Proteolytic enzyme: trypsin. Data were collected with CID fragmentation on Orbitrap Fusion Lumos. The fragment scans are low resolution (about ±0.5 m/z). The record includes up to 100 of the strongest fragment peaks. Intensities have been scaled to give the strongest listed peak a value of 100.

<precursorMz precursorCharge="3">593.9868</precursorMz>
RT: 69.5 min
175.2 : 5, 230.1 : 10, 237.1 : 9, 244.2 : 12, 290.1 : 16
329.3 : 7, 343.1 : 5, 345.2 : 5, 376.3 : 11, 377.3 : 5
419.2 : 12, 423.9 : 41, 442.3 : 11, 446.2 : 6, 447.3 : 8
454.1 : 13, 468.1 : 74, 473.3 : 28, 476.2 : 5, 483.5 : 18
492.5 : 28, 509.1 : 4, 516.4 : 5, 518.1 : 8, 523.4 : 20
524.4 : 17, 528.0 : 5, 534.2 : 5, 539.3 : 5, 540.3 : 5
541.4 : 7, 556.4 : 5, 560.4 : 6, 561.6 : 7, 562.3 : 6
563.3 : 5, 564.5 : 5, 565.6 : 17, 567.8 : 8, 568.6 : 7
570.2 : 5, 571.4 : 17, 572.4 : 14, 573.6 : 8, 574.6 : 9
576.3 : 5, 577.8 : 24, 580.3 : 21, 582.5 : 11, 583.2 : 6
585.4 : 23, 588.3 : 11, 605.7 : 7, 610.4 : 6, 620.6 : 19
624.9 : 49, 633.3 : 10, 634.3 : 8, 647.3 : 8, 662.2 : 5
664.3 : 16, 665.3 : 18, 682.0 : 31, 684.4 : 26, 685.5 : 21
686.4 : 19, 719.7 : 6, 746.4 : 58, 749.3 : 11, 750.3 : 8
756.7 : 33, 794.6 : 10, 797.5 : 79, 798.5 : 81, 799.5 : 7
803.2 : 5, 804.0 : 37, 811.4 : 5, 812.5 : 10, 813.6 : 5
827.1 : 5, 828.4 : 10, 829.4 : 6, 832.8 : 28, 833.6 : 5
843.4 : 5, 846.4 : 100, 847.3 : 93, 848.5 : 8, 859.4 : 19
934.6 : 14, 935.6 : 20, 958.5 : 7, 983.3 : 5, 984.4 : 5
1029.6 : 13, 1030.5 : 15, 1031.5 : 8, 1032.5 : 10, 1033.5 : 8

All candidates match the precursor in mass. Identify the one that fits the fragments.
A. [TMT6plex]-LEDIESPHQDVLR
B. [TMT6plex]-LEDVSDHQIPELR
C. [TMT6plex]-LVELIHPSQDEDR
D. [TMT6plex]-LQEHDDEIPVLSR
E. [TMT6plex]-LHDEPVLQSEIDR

Pick C, [TMT6plex]-LVELIHPSQDEDR.

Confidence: 99%
Interpreted peaks: {"y1": 175.2, "y2": 290.1, "y3": 419.2, "y7^2": 423.9, "b2": 442.3, "b6^2": 468.1, "y8^2": 492.5, "y4": 534.2, "b3": 571.4, "prec-H2O^3": 588.3, "y5": 662.2, "b4": 684.4, "b11^2": 746.4, "y6": 749.3, "b12-H2O^2": 794.6, "b5": 797.5, "y7": 846.4, "b6": 934.6, "y8": 983.3}